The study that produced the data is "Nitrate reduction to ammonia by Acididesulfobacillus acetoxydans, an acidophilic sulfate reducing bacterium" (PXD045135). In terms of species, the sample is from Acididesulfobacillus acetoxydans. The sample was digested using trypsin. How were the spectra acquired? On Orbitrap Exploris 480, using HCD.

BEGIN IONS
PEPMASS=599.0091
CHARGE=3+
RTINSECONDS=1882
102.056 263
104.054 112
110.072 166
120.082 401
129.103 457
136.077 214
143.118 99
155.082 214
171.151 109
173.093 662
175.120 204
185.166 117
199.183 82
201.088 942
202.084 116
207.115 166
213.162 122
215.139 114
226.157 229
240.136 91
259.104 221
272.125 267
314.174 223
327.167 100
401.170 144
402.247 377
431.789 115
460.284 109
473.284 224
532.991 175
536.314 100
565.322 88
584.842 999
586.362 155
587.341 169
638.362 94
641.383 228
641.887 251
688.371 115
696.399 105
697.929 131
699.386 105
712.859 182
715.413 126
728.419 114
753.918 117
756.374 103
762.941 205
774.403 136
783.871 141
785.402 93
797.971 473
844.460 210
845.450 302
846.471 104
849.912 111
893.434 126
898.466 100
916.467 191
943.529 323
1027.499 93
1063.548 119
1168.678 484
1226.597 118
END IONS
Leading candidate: AEAEILPKVEELAGVAR
Match confidence: 99%
Also possible: none close
Modifications: none; Precursor error: +9.3 ppm; Backbone bonds with an ion: 13 of 16; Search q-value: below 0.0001; Organism: Acididesulfobacillus acetoxydans; Precursor neutral mass: 1794.005 Da
Fragment annotation: 175.120 [y(1)] | 402.247 [y(4)] | 473.284 [y(5)] | 586.362 [y(6)] | 715.413 [y(7)] | 844.460 [y(8)] | 943.529 [y(9)] | 536.314 [y(10) 2+] | 1168.678 [y(11)] | 584.842 [y(11) 2+] | 641.383 [y(12) 2+] | 697.929 [y(13) 2+] | 797.971 [y(15) 2+] | 201.088 [b(2)] | 272.125 [b(3)] | 401.170 [b(4)] | 753.918 [y(14)-NH3 2+] | 688.371 [b(13)-H2O 2+] | 173.093 [a(2)] | 226.157 [internal PK] | 314.174 [internal AEI] | 696.399 [internal PKVEEL] | 102.056 [imm E] | 641.887 [y(12) 2+ iso1]